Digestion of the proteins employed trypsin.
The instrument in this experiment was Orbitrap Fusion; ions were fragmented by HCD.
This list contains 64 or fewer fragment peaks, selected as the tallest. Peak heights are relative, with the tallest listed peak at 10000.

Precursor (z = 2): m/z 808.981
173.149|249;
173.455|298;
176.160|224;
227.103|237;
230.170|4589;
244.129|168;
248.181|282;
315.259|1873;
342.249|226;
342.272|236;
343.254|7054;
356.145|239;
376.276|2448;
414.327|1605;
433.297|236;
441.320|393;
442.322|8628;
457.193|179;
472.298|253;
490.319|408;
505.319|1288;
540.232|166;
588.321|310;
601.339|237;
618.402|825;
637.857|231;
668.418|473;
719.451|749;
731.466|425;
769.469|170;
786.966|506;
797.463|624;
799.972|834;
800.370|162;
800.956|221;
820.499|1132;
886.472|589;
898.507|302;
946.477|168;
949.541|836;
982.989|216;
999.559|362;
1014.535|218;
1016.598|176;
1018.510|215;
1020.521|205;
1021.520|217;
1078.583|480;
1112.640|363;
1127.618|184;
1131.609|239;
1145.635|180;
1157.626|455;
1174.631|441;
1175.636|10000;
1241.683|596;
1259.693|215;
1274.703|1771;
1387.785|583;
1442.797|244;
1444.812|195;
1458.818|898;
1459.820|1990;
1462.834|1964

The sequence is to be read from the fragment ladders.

The neutral mass calculated from the precursor m/z 808.981 and charge 2+ is 1615.947 Da.

Take water plus a proton (19.018) as the start and read the y series from the C-terminus:
y1 376.276: +357.258 = K(+229.16)
y2 505.319: +129.043 = E
y3 618.402: +113.083 = L/I
y4 719.451: +101.049 = T
y5 820.499: +101.048 = T
y6 949.541: +129.042 = E
y7 1078.583: +129.042 = E
y8 1175.636: +97.053 = P
y9 1274.703: +99.067 = V
From the last y ion to the whole peptide (MH+): 342.25 = L/I with the terminal +229.16

Here is the b series, read from the N-terminus and starting from a proton (1.007):
b1 343.254: +342.247 = L/I with the terminal +229.16
b2 442.322: +99.068 = V
b4 668.418: +226.096 = a mass that would fit E + P
b5 797.463: +129.045 = E
b6 898.507: +101.044 = T
b7 999.559: +101.052 = T
b8 1112.640: +113.081 = L/I
b9 1241.683: +129.043 = E
Spacing between the final b ion and MH+ minus water: 357.26 = K(+229.16)

This spectrum was matched to [+229.1629]-LVPEETTLEK[+229.1629], which has a computed mass of 1615.944 Da. The masses do not tell L from I, so that choice is not read from the ladders.

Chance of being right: 0.99
Assigned peaks:
m/z 376.28: y1
m/z 505.32: y2
m/z 618.40: y3
m/z 719.45: y4
m/z 820.50: y5
m/z 949.54: y6
m/z 1078.58: y7
m/z 1175.64: y8
m/z 588.32: y8++
m/z 1274.70: y9
m/z 637.86: y9++
m/z 343.25: b1
m/z 442.32: b2
m/z 668.42: b4
m/z 797.46: b5
m/z 898.51: b6
m/z 999.56: b7
m/z 1112.64: b8
m/z 1241.68: b9
m/z 1157.63: y8-H2O
m/z 315.26: a1
m/z 414.33: a2
m/z 769.47: a5
m/z 799.97: precursor-H2O++
m/z 227.10: int. PE
m/z 356.15: int. PEE
m/z 457.19: int. PEET
m/z 230.17: cleaved tag
Probable co-eluting peptide: [+229.1629]-IEEGLDQINK[+229.1629], charge 2, m/z 808.97; its peaks: b2 472.30, y2 490.32, b3 601.34, y4 731.47, b6 886.47, b7 1014.54, y7 1016.60, b8 1127.62, y8 1145.64